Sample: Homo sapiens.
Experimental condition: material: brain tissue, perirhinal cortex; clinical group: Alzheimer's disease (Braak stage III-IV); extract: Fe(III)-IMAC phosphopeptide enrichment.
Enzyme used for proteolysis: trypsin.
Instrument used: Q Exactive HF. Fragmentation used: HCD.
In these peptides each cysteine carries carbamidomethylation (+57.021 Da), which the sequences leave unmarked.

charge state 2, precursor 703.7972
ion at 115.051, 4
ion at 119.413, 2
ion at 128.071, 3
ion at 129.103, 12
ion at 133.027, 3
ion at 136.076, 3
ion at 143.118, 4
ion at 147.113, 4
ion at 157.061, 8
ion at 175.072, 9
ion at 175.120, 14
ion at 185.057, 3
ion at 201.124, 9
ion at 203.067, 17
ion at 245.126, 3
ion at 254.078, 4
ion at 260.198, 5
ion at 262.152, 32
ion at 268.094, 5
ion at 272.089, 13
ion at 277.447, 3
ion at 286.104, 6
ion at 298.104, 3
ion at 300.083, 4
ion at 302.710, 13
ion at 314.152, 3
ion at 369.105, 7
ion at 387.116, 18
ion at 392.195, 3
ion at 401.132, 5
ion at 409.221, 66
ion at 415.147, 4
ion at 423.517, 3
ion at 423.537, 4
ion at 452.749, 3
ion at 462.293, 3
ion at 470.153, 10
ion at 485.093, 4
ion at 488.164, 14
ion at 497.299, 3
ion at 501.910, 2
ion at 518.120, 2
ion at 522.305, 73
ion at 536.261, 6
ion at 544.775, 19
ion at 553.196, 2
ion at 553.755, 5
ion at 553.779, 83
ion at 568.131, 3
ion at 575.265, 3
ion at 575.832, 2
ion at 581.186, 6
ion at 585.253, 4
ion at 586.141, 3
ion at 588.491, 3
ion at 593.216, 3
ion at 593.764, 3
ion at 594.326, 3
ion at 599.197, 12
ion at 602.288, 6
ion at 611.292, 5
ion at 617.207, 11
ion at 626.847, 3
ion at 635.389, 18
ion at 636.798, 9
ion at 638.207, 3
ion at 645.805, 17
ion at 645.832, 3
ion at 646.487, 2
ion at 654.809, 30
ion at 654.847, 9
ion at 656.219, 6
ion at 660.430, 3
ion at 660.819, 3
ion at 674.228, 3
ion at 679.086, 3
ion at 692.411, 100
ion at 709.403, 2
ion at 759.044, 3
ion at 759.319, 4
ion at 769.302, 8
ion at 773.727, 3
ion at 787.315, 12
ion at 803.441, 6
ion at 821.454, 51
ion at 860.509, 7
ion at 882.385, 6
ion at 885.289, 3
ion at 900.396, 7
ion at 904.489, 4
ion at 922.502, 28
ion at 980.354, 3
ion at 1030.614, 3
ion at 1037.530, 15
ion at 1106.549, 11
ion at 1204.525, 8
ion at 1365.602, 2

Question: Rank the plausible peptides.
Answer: SDS[Phospho]DTEGLLFSR
Confidence in the match: 99%
Other possibilities: none found

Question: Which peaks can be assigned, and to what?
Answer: 175.072 = a2, 175.120 = y1, 185.057 = b2-18, 203.067 = b2, 245.126 = y2-17, 262.152 = y2, 272.089 = b3-98, 387.116 = b4-98, 392.195 = y3-17, 409.221 = y3, 452.749 = y8-18^2, 485.093 = b4, 488.164 = b5-98, 522.305 = y4, 553.779 = y10-98^2, 568.131 = b5-18, 586.141 = b5, 593.764 = y10-18^2, 611.292 = y11-98^2, 617.207 = b6-98, 635.389 = y5, 654.809 = precursor-98^2, 674.228 = b7-98, 692.411 = y6, 787.315 = b8-98, 803.441 = y7-18, 821.454 = y7, 885.289 = b8, 900.396 = b9-98, 904.489 = y8-18, 922.502 = y8, 1037.530 = y9, 1106.549 = y10-98, 1204.525 = y10

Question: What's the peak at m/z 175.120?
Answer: At m/z 175.120 the ion is y1, which denotes the last residue (R), charge 1+.

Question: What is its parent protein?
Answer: Band 4.1-like protein 1 (EPB41L1, Q9H4G0), residues 648 to 659.

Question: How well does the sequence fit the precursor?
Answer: The error is +2.6 ppm, given a calculated m/z of 703.7954.